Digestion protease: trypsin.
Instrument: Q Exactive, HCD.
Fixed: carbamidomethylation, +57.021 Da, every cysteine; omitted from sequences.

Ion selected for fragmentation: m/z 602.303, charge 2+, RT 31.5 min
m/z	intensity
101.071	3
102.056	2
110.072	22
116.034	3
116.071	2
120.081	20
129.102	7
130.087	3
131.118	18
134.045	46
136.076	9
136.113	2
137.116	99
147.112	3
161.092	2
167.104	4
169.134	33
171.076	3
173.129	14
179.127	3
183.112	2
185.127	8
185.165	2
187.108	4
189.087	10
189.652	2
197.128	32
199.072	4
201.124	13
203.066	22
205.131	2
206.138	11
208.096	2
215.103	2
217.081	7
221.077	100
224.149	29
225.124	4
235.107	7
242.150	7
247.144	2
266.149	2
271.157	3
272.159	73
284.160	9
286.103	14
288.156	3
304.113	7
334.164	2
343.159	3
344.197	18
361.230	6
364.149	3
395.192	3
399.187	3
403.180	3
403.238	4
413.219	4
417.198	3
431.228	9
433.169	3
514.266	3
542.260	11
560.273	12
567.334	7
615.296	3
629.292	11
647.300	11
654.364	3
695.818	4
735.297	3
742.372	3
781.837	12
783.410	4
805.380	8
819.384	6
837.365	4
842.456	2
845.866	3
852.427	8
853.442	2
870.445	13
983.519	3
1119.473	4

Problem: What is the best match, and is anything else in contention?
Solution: {"SK[+8.0142]PVFSESLSD": 0.99}

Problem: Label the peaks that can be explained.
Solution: 102.056 immonium E, 116.034 y1-H2O, 120.081 immonium F, 134.045 y1, 203.066 y2-H2O, 206.138 b2-H2O, 221.077 y2, 224.149 b2, 286.103 internal-SES-H2O, 288.156 internal-SLS, 304.113 internal-SES, 334.164 y3, 344.197 internal-PVF, 364.149 internal-FSE, 403.180 y4-H2O, 403.238 b4-NH3, 417.198 internal-SESL, 431.228 internal-PVFS, 560.273 internal-PVFSE, 567.334 b5, 647.300 internal-PVFSES, 654.364 b6, 783.410 b7, 852.427 b8-H2O, 870.445 b8, 983.519 b9

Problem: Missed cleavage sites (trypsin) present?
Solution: No site was missed.